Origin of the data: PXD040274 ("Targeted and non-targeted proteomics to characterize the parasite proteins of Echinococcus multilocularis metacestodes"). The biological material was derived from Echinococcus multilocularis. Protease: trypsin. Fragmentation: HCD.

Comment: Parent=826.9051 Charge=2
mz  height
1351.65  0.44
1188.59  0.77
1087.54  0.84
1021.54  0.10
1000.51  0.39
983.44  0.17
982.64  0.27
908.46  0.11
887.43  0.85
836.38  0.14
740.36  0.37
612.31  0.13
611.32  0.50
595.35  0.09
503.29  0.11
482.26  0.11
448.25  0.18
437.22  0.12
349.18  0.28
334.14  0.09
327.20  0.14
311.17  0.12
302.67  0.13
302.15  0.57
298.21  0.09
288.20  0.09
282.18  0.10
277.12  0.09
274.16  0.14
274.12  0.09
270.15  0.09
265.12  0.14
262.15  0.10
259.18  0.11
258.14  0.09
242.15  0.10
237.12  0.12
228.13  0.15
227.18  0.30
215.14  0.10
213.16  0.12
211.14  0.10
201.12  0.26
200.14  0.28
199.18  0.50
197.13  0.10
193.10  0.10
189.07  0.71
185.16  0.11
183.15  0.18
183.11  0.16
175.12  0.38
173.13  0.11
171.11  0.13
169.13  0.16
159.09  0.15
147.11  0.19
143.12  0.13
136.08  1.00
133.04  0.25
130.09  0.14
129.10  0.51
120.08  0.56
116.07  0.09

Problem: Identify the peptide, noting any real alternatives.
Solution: MGIYTSLFEYVSSR
Probability: 99%

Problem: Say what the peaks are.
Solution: 175.12 y1, 262.15 y2, 349.18 y3, 448.25 y4, 611.32 y5, 740.36 y6, 887.43 y7, 1000.51 y8, 1087.54 y9, 1188.59 y10, 1351.65 y11, 189.07 b2, 302.15 b3, 274.16 a3, 143.12 int(GI-CO), 171.11 int(GI), 173.13 int(SL-CO), 183.11 int(SL-H2O), 201.12 int(SL), 237.12 int(YT-CO), 265.12 int(YT), 277.12 int(FE), 120.08 Imm-F, 136.08 Imm-Y

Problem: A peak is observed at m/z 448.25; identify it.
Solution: The identity of the m/z 448.25 peak is y4: the last 4 residues (VSSR), charge 1+.